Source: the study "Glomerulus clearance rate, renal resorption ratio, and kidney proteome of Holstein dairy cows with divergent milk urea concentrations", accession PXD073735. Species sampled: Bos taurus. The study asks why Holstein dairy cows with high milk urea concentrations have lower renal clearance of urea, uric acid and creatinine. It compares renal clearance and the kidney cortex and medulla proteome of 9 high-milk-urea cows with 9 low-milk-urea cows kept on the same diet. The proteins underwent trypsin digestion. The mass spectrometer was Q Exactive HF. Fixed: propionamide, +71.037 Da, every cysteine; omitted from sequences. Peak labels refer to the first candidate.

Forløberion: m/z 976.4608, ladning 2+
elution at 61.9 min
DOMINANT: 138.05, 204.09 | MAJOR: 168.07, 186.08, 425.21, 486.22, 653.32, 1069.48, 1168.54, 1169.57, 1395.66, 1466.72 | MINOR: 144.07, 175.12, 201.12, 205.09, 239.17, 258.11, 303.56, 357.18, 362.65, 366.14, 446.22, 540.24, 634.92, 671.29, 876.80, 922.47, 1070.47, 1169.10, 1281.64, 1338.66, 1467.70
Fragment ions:
  175.12 y1 +R
  425.21 y3 +SY
  540.24 y4 +N[Deamidated]
  653.32 y5 +L
  1069.48 y9
  1168.54 y10 +V
  1281.64 y11 +I
  1338.66 y12 +G
  1395.66 y13 +G
  1466.72 y14 +A
  357.18 b3 +DIQ
  486.22 b4 +E
  671.29 b7 +AGG
  201.12 a2
  258.11 int. QE
Leading candidate: DIQEAGGIVTAEDLN[Deamidated]SYR
Assignment confidence: confident, 99%
Not ruled out: nothing close
Modified residues: deamidation on N15
Monoisotopic mass: 1950.9171 Da
Protein: Glutathione hydrolase (GGT1, G3N2D8)
Order not shown by the fragments: D1-Q3, T10-D13, S16-Y17